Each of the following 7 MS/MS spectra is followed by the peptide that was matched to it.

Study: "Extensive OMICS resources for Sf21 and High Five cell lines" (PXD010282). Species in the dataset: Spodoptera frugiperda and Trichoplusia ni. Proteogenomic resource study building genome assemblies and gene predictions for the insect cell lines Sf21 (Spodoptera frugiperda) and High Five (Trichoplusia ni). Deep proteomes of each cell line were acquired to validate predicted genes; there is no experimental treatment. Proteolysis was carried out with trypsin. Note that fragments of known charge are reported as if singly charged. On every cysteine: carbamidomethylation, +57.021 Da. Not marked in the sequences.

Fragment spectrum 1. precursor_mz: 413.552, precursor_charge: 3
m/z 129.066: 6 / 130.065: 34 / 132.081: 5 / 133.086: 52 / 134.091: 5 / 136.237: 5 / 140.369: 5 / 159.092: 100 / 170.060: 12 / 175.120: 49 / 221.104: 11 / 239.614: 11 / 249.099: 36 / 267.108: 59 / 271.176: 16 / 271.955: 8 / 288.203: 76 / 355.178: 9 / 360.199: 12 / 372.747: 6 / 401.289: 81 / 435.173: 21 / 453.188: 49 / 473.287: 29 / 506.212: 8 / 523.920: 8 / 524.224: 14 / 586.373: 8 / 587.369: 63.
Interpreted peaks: 159.092 -> W immonium, 175.120 -> y1, 249.099 -> b2-H2O, 267.108 -> b2, 271.176 -> y2-NH3, 288.203 -> y2, 401.289 -> y3, 435.173 -> b3-H2O, 453.188 -> b3, 506.212 -> b4-H2O, 524.224 -> b4, 587.369 -> y4
Match: EHWAQWLIR
ID confidence: 99%
Chemical formula: C59H83N17O13; Order not fixed by the main ion series: E1-H2

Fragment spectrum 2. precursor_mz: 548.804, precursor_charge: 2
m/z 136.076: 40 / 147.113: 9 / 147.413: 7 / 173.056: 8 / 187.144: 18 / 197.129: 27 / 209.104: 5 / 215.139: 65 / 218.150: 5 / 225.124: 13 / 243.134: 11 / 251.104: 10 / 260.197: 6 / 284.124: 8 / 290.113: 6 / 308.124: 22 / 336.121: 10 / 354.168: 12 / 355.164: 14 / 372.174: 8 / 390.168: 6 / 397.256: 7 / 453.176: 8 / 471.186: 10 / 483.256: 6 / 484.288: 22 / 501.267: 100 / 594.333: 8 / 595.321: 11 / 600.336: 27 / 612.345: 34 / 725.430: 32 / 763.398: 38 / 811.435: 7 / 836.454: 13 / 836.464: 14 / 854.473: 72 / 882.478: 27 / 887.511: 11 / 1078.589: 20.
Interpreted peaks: 147.113 -> y1, 215.139 -> a2, 225.124 -> b2-H2O, 243.134 -> b2, 260.197 -> y2, 354.168 -> b3-H2O, 372.174 -> b3, 397.256 -> y3, 484.288 -> y4, 594.333 -> y5-H2O, 595.321 -> y5-NH3, 612.345 -> y5, 725.430 -> y6, 836.464 -> y7-H2O, 854.473 -> y7
Match: EIEIQSHLK
ID confidence: 99%
Chemical formula: C48H81N13O16; Order not fixed by the main ion series: E1-I2

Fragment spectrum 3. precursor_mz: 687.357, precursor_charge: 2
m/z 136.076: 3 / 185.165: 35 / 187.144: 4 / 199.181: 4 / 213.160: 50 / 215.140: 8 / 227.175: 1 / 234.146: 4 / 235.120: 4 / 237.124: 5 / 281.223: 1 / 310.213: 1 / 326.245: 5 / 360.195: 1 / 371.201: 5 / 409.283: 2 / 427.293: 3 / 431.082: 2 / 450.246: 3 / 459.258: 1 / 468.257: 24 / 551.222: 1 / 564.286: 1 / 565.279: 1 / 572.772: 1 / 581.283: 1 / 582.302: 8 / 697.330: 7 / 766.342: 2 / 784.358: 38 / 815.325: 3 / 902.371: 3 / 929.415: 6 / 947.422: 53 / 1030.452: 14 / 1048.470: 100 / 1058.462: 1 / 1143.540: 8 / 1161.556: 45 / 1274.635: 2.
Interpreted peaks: 136.076 -> Y immonium, 185.165 -> a2, 187.144 -> internal IT-CO, 199.181 -> internal LI-CO, 213.160 -> b2, 215.140 -> internal IT, 227.175 -> internal LI, 234.146 -> y2, 235.120 -> internal PH, 326.245 -> b3, 371.201 -> y3, 409.283 -> b4-H2O, 427.293 -> b4, 450.246 -> y4-H2O, 468.257 -> y4, 564.286 -> y5-H2O, 565.279 -> y5-NH3, 572.772 -> y10-NH3^2, 581.283 -> y10^2, 582.302 -> y5, 697.330 -> y6, 766.342 -> y7-H2O, 784.358 -> y7, 929.415 -> y8-H2O, 947.422 -> y8, 1030.452 -> y9-H2O, 1048.470 -> y9, 1143.540 -> y10-H2O, 1161.556 -> y10, 1274.635 -> y11
Match: VLITYSDNPHSK
ID confidence: 99%
Chemical formula: C61H96N16O20; Order not fixed by the main ion series: S11-K12

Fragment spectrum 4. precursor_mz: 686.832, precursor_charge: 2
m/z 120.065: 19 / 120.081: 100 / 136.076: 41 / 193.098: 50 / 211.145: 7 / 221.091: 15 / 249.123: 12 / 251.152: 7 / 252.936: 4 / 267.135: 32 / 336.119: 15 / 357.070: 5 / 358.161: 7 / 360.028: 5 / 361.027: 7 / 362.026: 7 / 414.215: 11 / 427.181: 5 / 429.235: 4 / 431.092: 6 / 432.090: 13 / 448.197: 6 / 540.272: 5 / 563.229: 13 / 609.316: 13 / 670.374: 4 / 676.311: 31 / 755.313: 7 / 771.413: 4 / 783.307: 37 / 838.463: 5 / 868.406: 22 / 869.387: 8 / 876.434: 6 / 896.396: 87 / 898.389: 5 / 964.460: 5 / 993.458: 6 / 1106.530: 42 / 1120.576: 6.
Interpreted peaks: 120.065 -> y1, 120.081 -> F immonium, 136.076 -> Y immonium, 193.098 -> a2, 211.145 -> internal LP, 221.091 -> b2, 249.123 -> y2-H2O, 251.152 -> internal HL, 267.135 -> y2, 336.119 -> b3, 414.215 -> internal YHL, 448.197 -> internal FYH, 563.229 -> internal DFYH, 755.313 -> a6, 783.307 -> b6, 896.396 -> b7, 993.458 -> b8, 1106.530 -> b9
Match: GYDFYHLPLFT
ID confidence: 99%
Chemical formula: C69H89N13O17; Order not fixed by the main ion series: G1-Y2, F4-H6

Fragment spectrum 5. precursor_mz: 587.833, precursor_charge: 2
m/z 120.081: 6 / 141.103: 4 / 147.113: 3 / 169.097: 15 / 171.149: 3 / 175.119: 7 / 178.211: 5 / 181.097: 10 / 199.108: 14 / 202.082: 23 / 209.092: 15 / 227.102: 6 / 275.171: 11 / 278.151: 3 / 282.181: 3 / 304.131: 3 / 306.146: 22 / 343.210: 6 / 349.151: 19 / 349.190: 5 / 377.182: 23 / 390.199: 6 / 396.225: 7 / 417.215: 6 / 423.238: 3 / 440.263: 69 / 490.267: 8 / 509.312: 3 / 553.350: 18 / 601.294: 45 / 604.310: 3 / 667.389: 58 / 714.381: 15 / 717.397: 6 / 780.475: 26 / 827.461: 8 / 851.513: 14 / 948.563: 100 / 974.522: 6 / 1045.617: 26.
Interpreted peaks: 141.103 -> internal PA-CO, 169.097 -> internal PA, 175.119 -> y1, 199.108 -> a2, 209.092 -> b2-H2O, 227.102 -> b2, 282.181 -> internal PAL, 306.146 -> b3-H2O, 343.210 -> y3, 377.182 -> b4-H2O, 396.225 -> internal PALN, 423.238 -> y4-NH3, 440.263 -> y4, 490.267 -> b5-H2O, 509.312 -> internal PALNL, 553.350 -> y5, 604.310 -> b6-H2O, 667.389 -> y6, 717.397 -> b7-H2O, 780.475 -> y7, 851.513 -> y8, 948.563 -> y9, 1045.617 -> y10
Match: EPPALNLPPAR
ID confidence: 99%
Chemical formula: C53H87N15O15; Order not fixed by the main ion series: P9-A10

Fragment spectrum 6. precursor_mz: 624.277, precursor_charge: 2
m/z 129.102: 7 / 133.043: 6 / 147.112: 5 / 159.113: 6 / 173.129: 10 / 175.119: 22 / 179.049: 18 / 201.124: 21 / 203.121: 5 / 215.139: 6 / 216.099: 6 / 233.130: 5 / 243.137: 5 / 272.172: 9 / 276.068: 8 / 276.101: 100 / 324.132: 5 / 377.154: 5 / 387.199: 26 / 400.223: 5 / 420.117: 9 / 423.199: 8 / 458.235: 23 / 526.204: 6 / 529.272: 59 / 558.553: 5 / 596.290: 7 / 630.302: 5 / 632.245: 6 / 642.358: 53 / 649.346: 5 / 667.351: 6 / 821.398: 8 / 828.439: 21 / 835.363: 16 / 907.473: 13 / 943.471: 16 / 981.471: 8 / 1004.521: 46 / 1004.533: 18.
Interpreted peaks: 133.043 -> C(cam) immonium, 175.119 -> y1, 387.199 -> y3, 420.117 -> b4, 458.235 -> y4, 529.272 -> y5, 642.358 -> y6, 828.439 -> y7, 943.471 -> y8
Match: GSCDWLAAPDR
ID confidence: 99%
Chemical formula: C52H78N16O18S; Order not fixed by the main ion series: G1-C3, P9-D10

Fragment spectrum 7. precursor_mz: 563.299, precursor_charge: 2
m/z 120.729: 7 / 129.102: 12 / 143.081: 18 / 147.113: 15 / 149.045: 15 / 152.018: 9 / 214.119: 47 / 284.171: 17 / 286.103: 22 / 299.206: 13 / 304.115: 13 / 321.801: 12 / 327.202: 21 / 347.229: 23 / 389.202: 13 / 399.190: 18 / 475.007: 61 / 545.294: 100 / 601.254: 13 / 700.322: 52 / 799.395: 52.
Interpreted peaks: 129.102 -> y1-H2O, 143.081 -> b2, 147.113 -> y1, 214.119 -> b3, 284.171 -> y2, 299.206 -> a4, 327.202 -> b4, 601.254 -> y5, 700.322 -> y6, 799.395 -> y7
Match: AAALVVSDDHK
ID confidence: 99%
Chemical formula: C48H80N14O17; Order not fixed by the main ion series: S7-D9